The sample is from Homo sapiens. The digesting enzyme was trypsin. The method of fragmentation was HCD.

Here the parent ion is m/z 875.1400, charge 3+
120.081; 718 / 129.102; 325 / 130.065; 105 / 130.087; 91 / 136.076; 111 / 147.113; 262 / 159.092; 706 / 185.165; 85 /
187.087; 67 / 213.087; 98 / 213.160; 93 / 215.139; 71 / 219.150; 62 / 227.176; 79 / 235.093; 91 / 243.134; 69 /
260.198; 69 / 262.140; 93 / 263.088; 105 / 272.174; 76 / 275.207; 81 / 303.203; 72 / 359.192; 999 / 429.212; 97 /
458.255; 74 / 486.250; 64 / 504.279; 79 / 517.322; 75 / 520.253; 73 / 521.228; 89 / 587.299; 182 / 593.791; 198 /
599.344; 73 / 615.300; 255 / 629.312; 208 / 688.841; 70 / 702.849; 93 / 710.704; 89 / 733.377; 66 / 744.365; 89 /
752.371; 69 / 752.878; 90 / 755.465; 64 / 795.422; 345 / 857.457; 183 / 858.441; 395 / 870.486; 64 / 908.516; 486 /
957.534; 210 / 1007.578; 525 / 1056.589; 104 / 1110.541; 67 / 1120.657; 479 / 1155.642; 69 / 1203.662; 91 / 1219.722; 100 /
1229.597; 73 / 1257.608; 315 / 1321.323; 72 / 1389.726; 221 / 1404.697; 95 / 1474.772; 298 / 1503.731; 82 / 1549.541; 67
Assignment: GAWSNVLRGMGGAFVLVLYDELKK, 45% or GAWSNVLRGMGGAFVLVLYDEIKK, 45%
The sequence fits with Ile and with Leu.
Measured neutral mass: 2622.398 Da
Assigned peaks (first sequence): y1 +K (147.113), y2 +K (275.207), y6 (795.422), y7 +L (908.516), y8 +V (1007.578), y9 +L (1120.657), y10 +V (1219.722), y16²⁺ (870.486), b6 (615.300), b12²⁺ (593.791), b13 +A (1257.608), b13²⁺ (629.312), b14 +F (1404.697), b14²⁺ (702.849), b15 +V (1503.731), b15²⁺ (752.371), b17²⁺ +LV (858.441), y1-H2O (129.102), y1-NH3 (130.087), int. VL-CO (185.165), int. VL (213.160), int. EL-CO (215.139), int. EL (243.134), int. LRGM (458.255), Imm-F (120.081), Imm-Y (136.076), Imm-W (159.092), b15²⁺ isotope (752.878)